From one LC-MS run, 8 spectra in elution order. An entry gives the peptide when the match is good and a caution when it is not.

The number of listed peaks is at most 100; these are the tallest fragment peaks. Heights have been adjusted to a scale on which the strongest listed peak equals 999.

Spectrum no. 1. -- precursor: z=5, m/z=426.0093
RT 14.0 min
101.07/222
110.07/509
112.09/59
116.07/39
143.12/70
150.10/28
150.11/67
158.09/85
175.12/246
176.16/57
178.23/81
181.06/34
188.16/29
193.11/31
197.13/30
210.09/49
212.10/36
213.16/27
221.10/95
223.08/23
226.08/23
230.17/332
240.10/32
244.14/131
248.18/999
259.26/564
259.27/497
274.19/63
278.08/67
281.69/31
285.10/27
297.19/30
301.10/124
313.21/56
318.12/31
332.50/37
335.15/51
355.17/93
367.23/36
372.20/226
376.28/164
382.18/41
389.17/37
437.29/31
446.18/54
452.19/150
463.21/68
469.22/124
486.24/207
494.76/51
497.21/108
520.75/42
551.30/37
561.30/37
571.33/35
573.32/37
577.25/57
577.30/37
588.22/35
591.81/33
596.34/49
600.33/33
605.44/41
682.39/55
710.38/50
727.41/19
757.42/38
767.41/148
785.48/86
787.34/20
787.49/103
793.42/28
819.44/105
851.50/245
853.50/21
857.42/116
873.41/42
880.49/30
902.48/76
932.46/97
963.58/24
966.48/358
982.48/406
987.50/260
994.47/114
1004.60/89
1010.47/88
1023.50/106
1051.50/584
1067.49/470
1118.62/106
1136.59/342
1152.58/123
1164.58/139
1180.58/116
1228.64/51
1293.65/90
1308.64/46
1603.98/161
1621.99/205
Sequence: (tmt)-M(diox)HNTQHGLQQLNQC(cam)R
Reliability: 75%
Fragment ions: Q immonium at 101.07, H immonium at 110.07, R-NH3 immonium at 112.09, y1-NH3 at 158.09, y1 at 175.12, intact tag at 230.17, y2-NH3 at 318.12, y2 at 335.15, y3-NH3 at 446.18, y3 at 463.21, y4 at 577.25, b5 at 873.41, a6 at 982.48, b6 at 1010.47, b7 at 1067.49, a8 at 1152.58, b8 at 1180.58, b9 at 1308.64

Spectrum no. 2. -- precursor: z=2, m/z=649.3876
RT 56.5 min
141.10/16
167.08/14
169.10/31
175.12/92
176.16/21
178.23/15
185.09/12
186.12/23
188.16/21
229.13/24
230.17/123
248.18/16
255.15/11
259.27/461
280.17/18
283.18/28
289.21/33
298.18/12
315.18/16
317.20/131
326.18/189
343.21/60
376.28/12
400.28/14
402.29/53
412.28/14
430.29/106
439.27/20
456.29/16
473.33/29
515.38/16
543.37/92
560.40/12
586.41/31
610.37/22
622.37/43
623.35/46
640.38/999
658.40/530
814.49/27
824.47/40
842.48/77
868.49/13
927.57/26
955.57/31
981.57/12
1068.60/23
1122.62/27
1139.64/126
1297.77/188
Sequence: (tmt)-SILDPSLPAR
Reliability: 50%
Also possible: (tmt)-SLLDPSLPAR (confidence 50%)
Mass alone cannot separate the I and L versions.
Fragment ions (best match): internal PA-CO at 141.10, internal PS-H2O at 167.08, internal PA at 169.10, y1 at 175.12, internal PS at 185.09, y2-NH3 at 229.13, intact tag at 230.17, internal PSL-H2O at 280.17, a1 at 289.21, internal PSL at 298.18, b1 at 317.20, y3-NH3 at 326.18, y3 at 343.21, a2 at 402.29, b2-H2O at 412.28, b2 at 430.29, y4-NH3 at 439.27, y4 at 456.29, a3 at 515.38, b3 at 543.37, y6-H2O at 622.37, y6-NH3 at 623.35, y6 at 640.38, b4 at 658.40, a6 at 814.49, b6-H2O at 824.47, b6 at 842.48, y8 at 868.49, a7 at 927.57, b7 at 955.57, y9 at 981.57, precursor at 1297.77

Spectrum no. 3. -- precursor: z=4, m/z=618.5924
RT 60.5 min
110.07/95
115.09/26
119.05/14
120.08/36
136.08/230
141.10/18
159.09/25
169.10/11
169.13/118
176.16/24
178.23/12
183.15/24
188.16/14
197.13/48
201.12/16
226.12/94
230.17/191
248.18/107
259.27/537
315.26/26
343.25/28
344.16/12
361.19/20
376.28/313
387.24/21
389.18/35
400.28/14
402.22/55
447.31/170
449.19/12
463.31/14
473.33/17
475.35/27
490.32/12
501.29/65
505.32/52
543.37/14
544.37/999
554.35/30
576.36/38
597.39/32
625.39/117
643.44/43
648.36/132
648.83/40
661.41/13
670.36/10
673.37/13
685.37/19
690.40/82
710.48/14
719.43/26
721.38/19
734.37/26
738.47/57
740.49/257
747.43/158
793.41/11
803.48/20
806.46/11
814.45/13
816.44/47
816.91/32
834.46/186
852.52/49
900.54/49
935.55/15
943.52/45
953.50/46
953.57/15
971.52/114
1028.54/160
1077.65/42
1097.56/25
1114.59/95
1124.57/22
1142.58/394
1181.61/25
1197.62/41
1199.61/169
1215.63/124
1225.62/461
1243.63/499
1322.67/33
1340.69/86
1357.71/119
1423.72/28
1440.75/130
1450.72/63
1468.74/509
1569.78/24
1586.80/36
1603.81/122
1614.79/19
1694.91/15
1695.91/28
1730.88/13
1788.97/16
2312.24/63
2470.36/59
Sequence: (tmt)-GDVFVSHGNTPQYVPVPAK(tmt) isolated at M+1
Reliability: 99%
Matched intensity: 71%
Fragment ions: H immonium at 110.07, F immonium at 120.08, Y immonium at 136.08, internal PA-CO at 141.10, internal PA at 169.10, internal VP-CO at 169.13, internal VP at 197.13, internal PQ at 226.12, intact tag at 230.17, y1 at 376.28, internal PQY at 389.18, b2 at 402.22, y2 at 447.31, b3 at 501.29, y3 at 544.37, y4 at 643.44, b4 at 648.36, a5 at 719.43, y5 at 740.49, b5 at 747.43, a6 at 806.46, b6-H2O at 816.44, b6 at 834.46, a7 at 943.52, b7-H2O at 953.50, b7 at 971.52, b8 at 1028.54, a9 at 1114.59, b9-H2O at 1124.57, b9 at 1142.58, a10 at 1215.63, b10-H2O at 1225.62, b10 at 1243.63, b11-H2O at 1322.67, b11 at 1340.69, a12 at 1440.75, b12-H2O at 1450.72, b12 at 1468.74, b13-NH3 at 1614.79, b14 at 1730.88, precursor at 2470.36

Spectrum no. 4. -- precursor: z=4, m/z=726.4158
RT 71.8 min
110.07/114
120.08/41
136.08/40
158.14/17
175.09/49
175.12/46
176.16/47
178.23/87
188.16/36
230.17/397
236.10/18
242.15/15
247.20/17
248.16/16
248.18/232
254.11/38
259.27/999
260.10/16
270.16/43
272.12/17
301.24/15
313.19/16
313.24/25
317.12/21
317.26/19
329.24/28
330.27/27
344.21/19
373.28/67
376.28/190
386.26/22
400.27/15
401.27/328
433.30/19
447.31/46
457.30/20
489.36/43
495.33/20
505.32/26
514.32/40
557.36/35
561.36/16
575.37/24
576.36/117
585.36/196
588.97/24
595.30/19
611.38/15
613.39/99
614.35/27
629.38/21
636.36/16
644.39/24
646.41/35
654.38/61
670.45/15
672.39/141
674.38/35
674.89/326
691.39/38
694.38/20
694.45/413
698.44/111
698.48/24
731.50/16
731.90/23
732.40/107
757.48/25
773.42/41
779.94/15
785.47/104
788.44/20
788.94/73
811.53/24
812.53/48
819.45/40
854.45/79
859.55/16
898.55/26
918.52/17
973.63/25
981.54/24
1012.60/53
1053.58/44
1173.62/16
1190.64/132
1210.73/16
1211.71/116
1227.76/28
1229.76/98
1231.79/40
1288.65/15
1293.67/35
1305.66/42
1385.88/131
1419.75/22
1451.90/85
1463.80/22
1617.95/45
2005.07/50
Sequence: (tmt)-NIGAILQTDQAEADK(tmt)N(deam)IAQAK(tmt) isolated at M+2
Reliability: 70%
Also possible: (tmt)-NIGAILQTDQ(deam)AEADK(tmt)NIAQAK(tmt) isolated at M+2 (confidence 10%); (tmt)-NIGAILQTDQAEADK(tmt)NIAQAK(tmt) isolated at M+3 (confidence 5%)
The extra dalton could be deamidation or an isotope peak.
Fragment ions (best match): intact tag at 230.17, b1 at 344.21, y1 at 376.28, y2 at 447.31, b2 at 457.30, b3 at 514.32, y3-H2O at 557.36, y3 at 575.37, b4 at 585.36, y4-NH3 at 629.38, y4 at 646.41, a5 at 670.45, b5 at 698.44, b6 at 811.53, b6 M+1 at 812.53, y7 at 1231.79

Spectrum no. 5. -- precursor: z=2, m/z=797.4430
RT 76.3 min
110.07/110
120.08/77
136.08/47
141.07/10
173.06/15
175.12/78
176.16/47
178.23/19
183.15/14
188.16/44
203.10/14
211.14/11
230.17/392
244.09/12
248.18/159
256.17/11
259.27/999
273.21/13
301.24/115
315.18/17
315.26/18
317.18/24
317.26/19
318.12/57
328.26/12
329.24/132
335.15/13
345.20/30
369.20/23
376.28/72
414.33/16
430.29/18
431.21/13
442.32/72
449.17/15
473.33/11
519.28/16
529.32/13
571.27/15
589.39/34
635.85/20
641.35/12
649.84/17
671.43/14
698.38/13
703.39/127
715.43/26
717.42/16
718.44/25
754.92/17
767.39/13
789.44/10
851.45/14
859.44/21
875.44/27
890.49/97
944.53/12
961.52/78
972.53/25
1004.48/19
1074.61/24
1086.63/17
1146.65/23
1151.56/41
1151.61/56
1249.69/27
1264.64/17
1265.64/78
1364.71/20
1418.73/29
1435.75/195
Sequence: (tmt)-VIFEGDALAIC(cam)R isolated at M+1
Reliability: 99%
Matched intensity: 40%
Fragment ions: F immonium at 120.08, y1 at 175.12, intact tag at 230.17, internal GDA at 244.09, internal ALA at 256.17, a1 at 301.24, y2-NH3 at 318.12, b1 at 329.24, y2 at 335.15, a2 at 414.33, y3-NH3 at 431.21, b2 at 442.32, internal FEGD at 449.17, b3 at 589.39, y6 at 703.39, b4 at 718.44, y8 at 875.44, b6 at 890.49, b7 at 961.52, y9 at 1004.48, b8 at 1074.61, y10 at 1151.56, y11 at 1264.64, y11 M+1 at 1265.64

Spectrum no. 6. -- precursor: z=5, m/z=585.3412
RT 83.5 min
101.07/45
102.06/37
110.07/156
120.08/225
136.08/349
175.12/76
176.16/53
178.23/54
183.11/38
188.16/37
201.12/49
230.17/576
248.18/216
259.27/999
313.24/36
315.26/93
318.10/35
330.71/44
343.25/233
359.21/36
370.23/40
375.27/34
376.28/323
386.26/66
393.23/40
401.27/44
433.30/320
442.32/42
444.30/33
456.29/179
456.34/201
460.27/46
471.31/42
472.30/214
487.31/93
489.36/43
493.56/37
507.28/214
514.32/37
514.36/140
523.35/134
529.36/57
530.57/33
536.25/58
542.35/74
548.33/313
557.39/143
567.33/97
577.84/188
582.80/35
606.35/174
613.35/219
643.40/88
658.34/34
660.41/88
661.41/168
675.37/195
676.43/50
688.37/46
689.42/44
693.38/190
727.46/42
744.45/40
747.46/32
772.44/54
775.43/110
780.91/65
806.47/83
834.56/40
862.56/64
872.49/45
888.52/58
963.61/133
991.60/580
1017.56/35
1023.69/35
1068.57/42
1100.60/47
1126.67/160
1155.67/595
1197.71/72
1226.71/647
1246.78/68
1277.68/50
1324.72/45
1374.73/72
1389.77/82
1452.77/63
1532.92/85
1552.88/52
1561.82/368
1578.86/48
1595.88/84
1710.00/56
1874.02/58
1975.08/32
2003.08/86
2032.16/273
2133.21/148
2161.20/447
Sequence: (tmt)-K(tmt)FGAEYAYGDIK(tmt)EVIDGK(tmt) isolated at M+3
Reliability: 99%
Matched intensity: 29%
Fragment ions: E immonium at 102.06, F immonium at 120.08, Y immonium at 136.08, intact tag at 230.17, y1 at 376.28, y2 at 433.30, y3 at 548.33, b6^2 at 577.84, b7^2 at 613.35, y4-H2O at 643.40, y4 at 661.41, b10^2 at 780.91, a4 at 834.56, b4 at 862.56, y6-NH3 at 872.49, a5 at 963.61, b5 at 991.60, y7 at 1246.78

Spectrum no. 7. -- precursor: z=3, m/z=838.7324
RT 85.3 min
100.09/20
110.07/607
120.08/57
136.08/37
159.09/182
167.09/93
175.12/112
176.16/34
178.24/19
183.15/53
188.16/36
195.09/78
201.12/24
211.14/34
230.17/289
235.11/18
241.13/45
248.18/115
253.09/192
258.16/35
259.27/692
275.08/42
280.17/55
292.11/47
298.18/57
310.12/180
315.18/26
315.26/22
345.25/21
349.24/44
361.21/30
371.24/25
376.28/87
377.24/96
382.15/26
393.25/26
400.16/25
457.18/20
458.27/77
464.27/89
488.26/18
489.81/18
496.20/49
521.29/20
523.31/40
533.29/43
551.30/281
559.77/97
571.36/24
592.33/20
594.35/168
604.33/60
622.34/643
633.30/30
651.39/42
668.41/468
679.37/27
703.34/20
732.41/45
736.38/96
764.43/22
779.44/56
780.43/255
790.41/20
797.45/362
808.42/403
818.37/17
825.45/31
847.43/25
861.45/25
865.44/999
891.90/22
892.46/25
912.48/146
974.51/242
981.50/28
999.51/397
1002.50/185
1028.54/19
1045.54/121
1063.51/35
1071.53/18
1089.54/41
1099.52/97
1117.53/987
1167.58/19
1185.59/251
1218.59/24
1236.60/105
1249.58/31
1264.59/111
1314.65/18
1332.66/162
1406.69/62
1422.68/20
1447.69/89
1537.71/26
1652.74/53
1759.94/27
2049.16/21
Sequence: (tmt)-FSSAWGHDFWSDEPISIM(ox)R isolated at M+1
Reliability: 98%
Matched intensity: 80%
Fragment ions: H immonium at 110.07, F immonium at 120.08, W immonium at 159.09, internal GH-CO at 167.09, y1 at 175.12, internal PI-CO at 183.15, internal GH at 195.09, internal IS at 201.12, internal PI at 211.14, intact tag at 230.17, internal HD at 253.09, y2-CH4SO at 258.16, internal PIS-H2O at 280.17, internal PIS at 298.18, internal GHD at 310.12, a1 at 349.24, y3-CH4SO at 371.24, b1 at 377.24, internal HDF at 400.16, internal GHDF at 457.18, y4-CH4SO at 458.27, b2 at 464.27, internal WGHD at 496.20, a3 at 523.31, b3-H2O at 533.29, b3 at 551.30, y5-CH4SO at 571.36, a4 at 594.35, b4-H2O at 604.33, b4 at 622.34, y6-CH4SO at 668.41, y6 at 732.41, a5 at 780.43, b5-H2O at 790.41, y7-CH4SO at 797.45, b5 at 808.42, b6-H2O at 847.43, y7 at 861.45, b6 at 865.44, y8-CH4SO at 912.48, a7 at 974.51, y9-CH4SO at 999.51, b7 at 1002.50, y9 at 1063.51, a8 at 1089.54, b8-H2O at 1099.52, b8 at 1117.53, y10-CH4SO at 1185.59, a9 at 1236.60, b9 at 1264.59, y11-CH4SO at 1332.66, y12-CH4SO at 1447.69, b11 at 1537.71, b12 at 1652.74

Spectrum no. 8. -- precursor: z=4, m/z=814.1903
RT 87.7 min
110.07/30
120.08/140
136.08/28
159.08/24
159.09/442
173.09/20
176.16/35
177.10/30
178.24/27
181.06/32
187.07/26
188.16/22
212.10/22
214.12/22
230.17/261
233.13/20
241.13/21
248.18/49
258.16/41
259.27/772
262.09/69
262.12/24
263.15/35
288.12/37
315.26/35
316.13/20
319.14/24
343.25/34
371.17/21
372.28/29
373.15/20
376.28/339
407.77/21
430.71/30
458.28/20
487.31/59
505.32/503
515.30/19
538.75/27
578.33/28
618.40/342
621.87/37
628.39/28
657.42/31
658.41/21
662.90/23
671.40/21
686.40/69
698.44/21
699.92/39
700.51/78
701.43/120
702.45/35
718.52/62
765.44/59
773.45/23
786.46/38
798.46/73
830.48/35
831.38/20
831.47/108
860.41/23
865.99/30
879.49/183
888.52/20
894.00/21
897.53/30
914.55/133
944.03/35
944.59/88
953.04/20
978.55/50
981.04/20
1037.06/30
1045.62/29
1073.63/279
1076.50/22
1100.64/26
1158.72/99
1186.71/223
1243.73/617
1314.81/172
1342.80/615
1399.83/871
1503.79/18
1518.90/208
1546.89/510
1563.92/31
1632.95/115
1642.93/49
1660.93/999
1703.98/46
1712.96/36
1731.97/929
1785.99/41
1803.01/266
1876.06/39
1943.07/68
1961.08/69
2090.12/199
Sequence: (tmt)-LK(tmt)N(deam)EEIGVGFNAATGEWVNM(ox)IEK(tmt)
Reliability: 95%
Matched intensity: 79%
Fragment ions: F immonium at 120.08, internal TG at 159.08, W immonium at 159.09, internal AT at 173.09, internal GE at 187.07, internal VN at 214.12, intact tag at 230.17, internal NM(ox) at 262.09, internal FN at 262.12, internal TGE at 288.12, a1 at 315.26, internal EW at 316.13, internal GFN at 319.14, b1 at 343.25, internal GEW at 373.15, y1 at 376.28, y2-H2O at 487.31, y2 at 505.32, y3 at 618.40, b8-H2O^2 at 662.90, b2 at 700.51, y4 at 765.44, y5 at 879.49, y6-CH4SO at 914.55, b14-NH3^2 at 944.03, b4 at 944.59, y6 at 978.55, b15^2 at 981.04, b16-NH3^2 at 1037.06, b5 at 1073.63, a6 at 1158.72, b6 at 1186.71, b7 at 1243.73, a8 at 1314.81, b8 at 1342.80, b9 at 1399.83, a10 at 1518.90, b10 at 1546.89, a11 at 1632.95, b11-H2O at 1642.93, b11 at 1660.93, a12 at 1703.98, b12 at 1731.97, b13-NH3 at 1785.99, b13 at 1803.01, b15-H2O at 1943.07, b15 at 1961.08, b16 at 2090.12

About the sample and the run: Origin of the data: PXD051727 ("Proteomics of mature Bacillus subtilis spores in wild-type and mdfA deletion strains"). Organism: Bacillus subtilis PY79. The sample: strain: PY79; material: mature spores; extract: high pH reversed-phase peptide fraction; fraction: 5. Proteolytic enzyme: trypsin. The instrument was Orbitrap Fusion.